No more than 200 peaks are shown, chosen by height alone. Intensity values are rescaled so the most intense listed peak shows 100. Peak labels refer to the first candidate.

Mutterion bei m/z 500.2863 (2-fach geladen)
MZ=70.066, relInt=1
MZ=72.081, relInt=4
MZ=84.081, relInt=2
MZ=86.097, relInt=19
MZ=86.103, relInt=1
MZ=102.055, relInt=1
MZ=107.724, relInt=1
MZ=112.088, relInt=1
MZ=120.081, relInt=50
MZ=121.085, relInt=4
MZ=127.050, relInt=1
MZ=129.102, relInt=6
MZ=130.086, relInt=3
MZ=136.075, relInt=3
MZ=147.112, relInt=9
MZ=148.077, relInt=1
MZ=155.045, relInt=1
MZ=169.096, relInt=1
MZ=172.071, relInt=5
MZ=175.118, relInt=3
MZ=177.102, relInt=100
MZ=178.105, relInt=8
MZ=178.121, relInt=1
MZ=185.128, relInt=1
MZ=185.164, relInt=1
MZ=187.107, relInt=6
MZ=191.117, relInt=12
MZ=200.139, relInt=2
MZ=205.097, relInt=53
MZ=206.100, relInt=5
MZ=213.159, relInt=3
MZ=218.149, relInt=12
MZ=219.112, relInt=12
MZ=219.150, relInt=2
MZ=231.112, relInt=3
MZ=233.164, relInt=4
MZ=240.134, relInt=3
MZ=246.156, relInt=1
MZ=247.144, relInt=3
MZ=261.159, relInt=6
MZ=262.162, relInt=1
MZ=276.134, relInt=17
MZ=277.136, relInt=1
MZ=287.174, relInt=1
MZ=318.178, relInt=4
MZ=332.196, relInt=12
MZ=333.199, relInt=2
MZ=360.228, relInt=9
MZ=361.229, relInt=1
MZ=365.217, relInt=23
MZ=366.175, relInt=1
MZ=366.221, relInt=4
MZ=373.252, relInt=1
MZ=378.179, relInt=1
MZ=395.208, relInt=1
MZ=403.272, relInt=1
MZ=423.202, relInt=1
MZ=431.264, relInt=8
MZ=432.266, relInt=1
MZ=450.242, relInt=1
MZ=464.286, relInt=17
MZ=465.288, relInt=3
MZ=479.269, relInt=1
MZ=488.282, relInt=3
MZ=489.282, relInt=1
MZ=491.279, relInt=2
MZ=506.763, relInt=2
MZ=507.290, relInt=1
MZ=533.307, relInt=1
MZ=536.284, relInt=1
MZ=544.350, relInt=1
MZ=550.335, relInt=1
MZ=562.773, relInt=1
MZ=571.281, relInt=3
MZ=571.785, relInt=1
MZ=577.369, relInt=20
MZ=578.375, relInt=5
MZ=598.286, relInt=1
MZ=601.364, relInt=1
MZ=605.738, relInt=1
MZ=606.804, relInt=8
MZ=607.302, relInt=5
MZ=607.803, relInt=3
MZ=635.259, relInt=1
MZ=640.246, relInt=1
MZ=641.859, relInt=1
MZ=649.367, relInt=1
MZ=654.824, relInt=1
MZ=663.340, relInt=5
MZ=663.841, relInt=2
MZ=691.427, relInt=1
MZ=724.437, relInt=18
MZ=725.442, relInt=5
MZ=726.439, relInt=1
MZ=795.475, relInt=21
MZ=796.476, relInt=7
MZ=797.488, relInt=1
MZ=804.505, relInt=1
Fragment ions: 147.112: y1 +K, 218.149: y2 +A, 365.217: y3 +F, 464.286: y4 +V, 577.369: y5 +I, 724.437: y6 +F, 795.475: y7 +A, 205.097: b2 +GF, 276.134: b3 +A, 423.202: b4 +F, 536.284: b5 +I, 129.102: y1-H2O, 130.086: y1-NH3, 200.139: y2-H2O, 177.102: a2, 395.208: a4, 491.279: prec-H2O++, 185.164: internal IV-CO, 191.117: internal FA-CO, 213.159: internal IV, 219.112: internal FA, 219.150: internal VF-CO, 233.164: internal FI-CO, 247.144: internal VF, 261.159: internal FI, 318.178: internal VFA, 332.196: internal AFI, 360.228: internal FIV, 431.264: internal AFIV, 72.081: imm(V), 84.081: imm(K-NH3), 86.097: imm(L/I), 120.081: imm(F), 121.085: imm(F) iso1, 178.105: a2 iso1, 206.100: b2 iso1, 262.162: internal FI iso1, 277.136: b3 iso1, 333.199: internal AFI iso1, 361.229: internal FIV iso1, 366.221: y3 iso1, 432.266: internal AFIV iso1, 465.288: y4 iso1, 578.375: y5 iso1, 725.442: y6 iso1, 726.439: y6 iso2, 796.476: y7 iso1
Hits: {"GFAFIVFAK": "high, 99%"}
Mods: none
Molecular formula: C52H74N10O10
Theoretical neutral mass: 998.5589 Da
Mass error: -0.9 ppm
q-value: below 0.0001
Protein match: RRM domain-containing protein (100120768, A0A7M7LRB5)
Location: 98-106
Species: Nasonia vitripennis
Neutral mass: 998.558 Da
Order not fixed by the main ion series: G1-F2

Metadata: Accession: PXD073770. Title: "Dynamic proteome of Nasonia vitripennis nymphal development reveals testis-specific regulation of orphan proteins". The specimen is from Nasonia vitripennis. The enzyme used for digestion was trypsin. Note that the instrument was Q Exactive HF.